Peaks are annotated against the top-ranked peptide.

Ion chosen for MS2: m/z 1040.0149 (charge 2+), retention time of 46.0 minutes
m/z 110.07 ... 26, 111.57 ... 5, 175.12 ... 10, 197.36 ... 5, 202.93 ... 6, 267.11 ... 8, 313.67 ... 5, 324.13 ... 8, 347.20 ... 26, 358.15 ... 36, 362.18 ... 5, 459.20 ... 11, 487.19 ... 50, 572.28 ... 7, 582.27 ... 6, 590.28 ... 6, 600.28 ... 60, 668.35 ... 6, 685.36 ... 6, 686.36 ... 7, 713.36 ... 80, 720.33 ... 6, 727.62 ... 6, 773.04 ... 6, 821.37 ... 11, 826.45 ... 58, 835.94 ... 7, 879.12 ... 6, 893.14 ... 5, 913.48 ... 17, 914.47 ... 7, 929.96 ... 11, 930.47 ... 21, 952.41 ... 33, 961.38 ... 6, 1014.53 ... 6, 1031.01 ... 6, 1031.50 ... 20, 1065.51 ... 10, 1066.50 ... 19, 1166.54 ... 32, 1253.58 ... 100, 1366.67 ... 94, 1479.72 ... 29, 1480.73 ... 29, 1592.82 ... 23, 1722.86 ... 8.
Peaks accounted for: 175.12 y1, 347.20 y3, 590.28 y6, 952.41 y9, 1065.51 y10, 1166.54 y11, 1253.58 y12, 1366.67 y13, 1479.72 y14, 1592.82 y15, 929.96 y17++, 358.15 b3, 487.19 b4, 600.28 b5, 713.36 b6, 826.45 b7, 913.48 b8, 1014.53 b9, 572.28 y6-H2O, 582.27 b5-H2O, 459.20 a4, 685.36 a6, 1031.01 precursor-H2O++, 1031.50 precursor-NH3++, 267.11 internal-HE, 324.13 internal-GHE, 110.07 imm(H), 930.47 y17++ M+1, 1480.73 y14 M+1
Peptide call: YGHELLISTLM(+15.99)TNGADTAR
Certainty: 99%
Modifications: oxidation on M11
Molecular formula: C88H143N25O31S
Monoisotopic mass: 2078.0103 Da
Explained intensity: 87%
Cleavages seen: 12 of 18
Observed mass: 2078.015 Da

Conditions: Material from Homo sapiens was analysed. Conditions of this sample: strain: HEK293T; medium: DMEM with 10% fetal calf serum and 2 mM glutamine; method: Q Exactive, HCD, label-free. Digestion: trypsin. Method used for fragmentation: HCD.